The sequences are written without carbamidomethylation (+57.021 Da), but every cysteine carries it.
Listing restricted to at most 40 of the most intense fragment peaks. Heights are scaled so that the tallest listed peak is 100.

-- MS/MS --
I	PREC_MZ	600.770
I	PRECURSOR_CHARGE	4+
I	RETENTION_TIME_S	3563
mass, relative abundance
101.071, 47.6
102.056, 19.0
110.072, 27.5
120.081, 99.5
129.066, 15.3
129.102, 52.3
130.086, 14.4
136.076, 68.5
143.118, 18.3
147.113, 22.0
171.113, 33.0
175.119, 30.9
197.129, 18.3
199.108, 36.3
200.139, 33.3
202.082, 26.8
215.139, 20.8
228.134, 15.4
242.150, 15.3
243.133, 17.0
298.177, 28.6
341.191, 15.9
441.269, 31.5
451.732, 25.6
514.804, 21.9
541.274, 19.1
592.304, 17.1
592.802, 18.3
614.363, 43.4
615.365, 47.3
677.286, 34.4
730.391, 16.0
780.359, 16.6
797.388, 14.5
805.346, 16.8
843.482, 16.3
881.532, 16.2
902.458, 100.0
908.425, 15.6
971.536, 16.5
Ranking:
1. DERFEQSASN[+0.9840]FYQQQAEGHK	tentative
2. DERFEQSASNFYQQQAEGHK isolated at M+1	speculative
3. DERFEQSASNFYQ[+0.9840]QQAEGHK	speculative
From protein: Bridging integrator 2 (BIN2, Q9UBW5)
Position in protein: 40-59
Ion assignments, assuming the first:
  120.081 imm(F)
  136.076 imm(Y)
  129.102 y(1)-18
  101.071 imm(Q)
  677.286 b(5)
  110.072 imm(H)
  147.113 y(1)
  541.274 y(5)
  102.056 imm(E)
  805.346 b(6)
  780.359 y(7)-17
  341.191 y(3)
  908.425 y(8)-17
  797.388 y(7)
  130.086 y(1)-17

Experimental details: The specimen is from Homo sapiens. Sample details: material: peripheral blood mononuclear cells; treatment: inflammatory stimulation; extract: cytoplasmic protein fraction; method: Q Exactive, shotgun LC-MS/MS. For digestion, trypsin was used. The technique used to fragment the peptides was HCD.